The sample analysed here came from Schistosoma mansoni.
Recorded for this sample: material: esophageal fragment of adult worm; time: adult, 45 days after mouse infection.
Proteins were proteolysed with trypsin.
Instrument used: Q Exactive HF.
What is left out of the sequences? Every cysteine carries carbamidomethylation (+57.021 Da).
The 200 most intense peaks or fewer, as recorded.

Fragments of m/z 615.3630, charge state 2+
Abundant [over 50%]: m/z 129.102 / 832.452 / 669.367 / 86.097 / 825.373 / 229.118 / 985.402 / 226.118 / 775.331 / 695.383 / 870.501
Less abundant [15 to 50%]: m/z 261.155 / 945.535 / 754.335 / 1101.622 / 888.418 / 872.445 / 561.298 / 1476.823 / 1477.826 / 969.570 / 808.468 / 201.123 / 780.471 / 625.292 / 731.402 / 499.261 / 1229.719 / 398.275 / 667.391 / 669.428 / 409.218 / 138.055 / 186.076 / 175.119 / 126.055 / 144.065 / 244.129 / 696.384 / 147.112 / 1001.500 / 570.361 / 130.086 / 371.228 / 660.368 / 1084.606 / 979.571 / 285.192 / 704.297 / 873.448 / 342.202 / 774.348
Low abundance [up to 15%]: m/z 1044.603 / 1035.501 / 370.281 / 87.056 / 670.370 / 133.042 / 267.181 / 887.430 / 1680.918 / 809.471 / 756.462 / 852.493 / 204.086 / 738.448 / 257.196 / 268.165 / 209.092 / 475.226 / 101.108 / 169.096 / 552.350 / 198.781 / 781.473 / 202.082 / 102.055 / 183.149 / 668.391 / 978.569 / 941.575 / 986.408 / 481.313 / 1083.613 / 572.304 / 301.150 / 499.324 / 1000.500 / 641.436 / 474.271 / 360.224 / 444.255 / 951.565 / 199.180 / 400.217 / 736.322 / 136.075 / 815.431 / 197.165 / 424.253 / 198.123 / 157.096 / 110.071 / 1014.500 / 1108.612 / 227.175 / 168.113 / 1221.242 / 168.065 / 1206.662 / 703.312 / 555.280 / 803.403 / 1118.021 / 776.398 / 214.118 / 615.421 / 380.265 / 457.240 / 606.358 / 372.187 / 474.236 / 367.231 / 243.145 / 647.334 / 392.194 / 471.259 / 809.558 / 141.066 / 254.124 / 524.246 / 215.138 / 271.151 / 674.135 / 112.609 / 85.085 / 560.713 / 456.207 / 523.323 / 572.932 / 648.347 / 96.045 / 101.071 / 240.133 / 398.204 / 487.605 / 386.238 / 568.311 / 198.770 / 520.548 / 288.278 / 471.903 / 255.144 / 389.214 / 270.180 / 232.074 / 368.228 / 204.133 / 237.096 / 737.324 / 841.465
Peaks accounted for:
y1	147.112
y2	261.155
y3	360.224
y4	474.271
y5	561.298
y6	660.368
y7	731.402
y8	832.452
y9	945.535
y10	1044.603
y11	1101.622
b3	285.192
b4	398.275
b5	499.324
b6	570.361
b7	669.428
b8	756.462
b9	870.501
b10	969.570
b11	1083.613
y1-H2O	129.102
y1-NH3	130.086
y2-H2O	243.145
y2-NH3	244.129
y4-NH3	457.240
y8-NH3	815.431
y11-NH3	1084.606
b2-H2O	168.113
b2-NH3	169.096
b3-H2O	267.181
b3-NH3	268.165
b4-H2O	380.265
b5-H2O	481.313
b6-H2O	552.350
b8-H2O	738.448
b9-H2O	852.493
b10-H2O	951.565
a1	101.108
a3	257.196
a4	370.281
a7	641.436
a10	941.575
precursor-H2O^2	606.358
precursor	1229.719
internal-GVL	270.180
internal-VSN	301.150
internal-GVLT	371.228
internal-AVSN	372.187
internal-VSNV	400.217
immonium L/I	86.097
immonium N	87.056
Suggested sequence: KGVLTAVSNVNK - 99%
Backbone bonds with an ion: 11 of 11; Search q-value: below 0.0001; Neutral mass: 1228.711 Da
Looks chimeric with: GSVCAETDFSR (2+), giving y1 175.119, y3 409.218, y4 524.246, y5 625.292, y6 754.335, y7 825.373, y8 985.402